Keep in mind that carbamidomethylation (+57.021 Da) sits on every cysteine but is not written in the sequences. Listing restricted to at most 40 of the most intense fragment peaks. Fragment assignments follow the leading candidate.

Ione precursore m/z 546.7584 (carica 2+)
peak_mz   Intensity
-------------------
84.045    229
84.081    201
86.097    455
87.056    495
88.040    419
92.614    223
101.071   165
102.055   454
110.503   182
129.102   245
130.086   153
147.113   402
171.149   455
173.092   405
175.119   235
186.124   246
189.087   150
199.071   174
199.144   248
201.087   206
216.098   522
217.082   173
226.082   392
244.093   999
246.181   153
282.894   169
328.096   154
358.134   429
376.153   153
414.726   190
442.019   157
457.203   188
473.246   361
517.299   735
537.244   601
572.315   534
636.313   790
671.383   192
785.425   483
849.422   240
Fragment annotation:
y1 +R: 175.119
y4 +SQM[Oxidation]: 537.244
y5 +V: 636.313
y7 +NV: 849.422
b2 +NE: 244.093
b3 +N: 358.134
b4 +V: 457.203
y4-CH4SO: 473.246
y5-CH4SO: 572.315
y6-CH4SO: 671.383
y7-CH4SO: 785.425
b2-H2O: 226.082
a1: 87.056
a2: 216.098
imm(E-H2O): 84.045
imm(Q): 101.071
imm(E): 102.055
Shortlist: {"NENVVSQM[Oxidation]R": 0.99}
Modifications: oxidation on M8
Theoretical neutral mass: 1091.5030 Da
Precursor mass error: -0.6 ppm
Intensity explained: 55%
Bonds covered: 5 of 8
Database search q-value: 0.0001
From protein: Tripartite motif containing 25 (trim25, A0A671TFY1)
Location: 213-221

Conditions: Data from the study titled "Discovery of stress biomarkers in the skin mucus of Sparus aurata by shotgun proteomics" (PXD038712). The sample was taken from Sparus aurata. Sample details: material: skin mucus; treatment: hypoxia. The peptides result from digestion with trypsin. The instrument was Q Exactive.